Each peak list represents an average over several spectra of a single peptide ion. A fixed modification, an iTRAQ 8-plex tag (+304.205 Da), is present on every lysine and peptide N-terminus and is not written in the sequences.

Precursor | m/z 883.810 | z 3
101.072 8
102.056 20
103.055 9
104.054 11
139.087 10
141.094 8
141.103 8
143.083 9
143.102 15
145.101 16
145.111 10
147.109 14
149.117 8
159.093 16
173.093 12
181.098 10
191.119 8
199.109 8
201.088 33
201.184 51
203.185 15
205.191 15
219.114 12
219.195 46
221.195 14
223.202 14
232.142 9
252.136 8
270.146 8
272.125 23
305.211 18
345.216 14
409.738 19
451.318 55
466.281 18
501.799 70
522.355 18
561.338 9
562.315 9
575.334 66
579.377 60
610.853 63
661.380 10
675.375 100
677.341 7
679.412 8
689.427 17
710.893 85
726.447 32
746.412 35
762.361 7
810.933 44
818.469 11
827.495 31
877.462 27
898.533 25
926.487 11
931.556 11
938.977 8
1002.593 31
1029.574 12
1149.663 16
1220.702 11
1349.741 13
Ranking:
1) RIDEIAFAEAAEMATFGAK	99%
Modifications: only the fixed ones | Chemical formula: C104[13C]14H189N29[15N]2O35S | Theoretical neutral mass: 2648.4093 Da | Intensity explained: 72% | Protein match: Lysine-sensitive aspartokinase 3 (lysC, P08660) | Position in protein: 239-257 | Protein's organism: Escherichia coli | Order taken from the database: R1-D3
Annotation:
101.072 8 none
102.056 20 Imm-E
103.055 9 none
104.054 11 Imm-M
139.087 10 none
141.094 8 none
141.103 8 none
143.083 9 int. AA
143.102 15 none
145.101 16 int. AT-CO
145.111 10 none
147.109 14 none
149.117 8 none
159.093 16 none
173.093 12 int. AT
181.098 10 none
191.119 8 int. AF-CO
199.109 8 none
201.088 33 int. AE
201.184 51 none
203.185 15 none
205.191 15 none
219.114 12 int. AF
219.195 46 none
221.195 14 none
223.202 14 none
232.142 9 none
252.136 8 none
270.146 8 none
272.125 23 int. AEA
305.211 18 tag ion
345.216 14 b3^2
409.738 19 b4^2
451.318 55 y1
466.281 18 b5^2
501.799 70 b6^2
522.355 18 y2
561.338 9 none
562.315 9 none
575.334 66 b7^2
579.377 60 y3
610.853 63 b8^2
661.380 10 none
675.375 100 b9^2
677.341 7 none
679.412 8 none
689.427 17 b3
710.893 85 b10^2
726.447 32 y4
746.412 35 b11^2
762.361 7 none
810.933 44 b12^2
818.469 11 b4
827.495 31 y5
877.462 27 none
898.533 25 y6
926.487 11 none
931.556 11 b5
938.977 8 none
1002.593 31 b6
1029.574 12 y7
1149.663 16 b7
1220.702 11 b8
1349.741 13 b9

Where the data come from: Derived from Escherichia coli. The fragments were produced by HCD.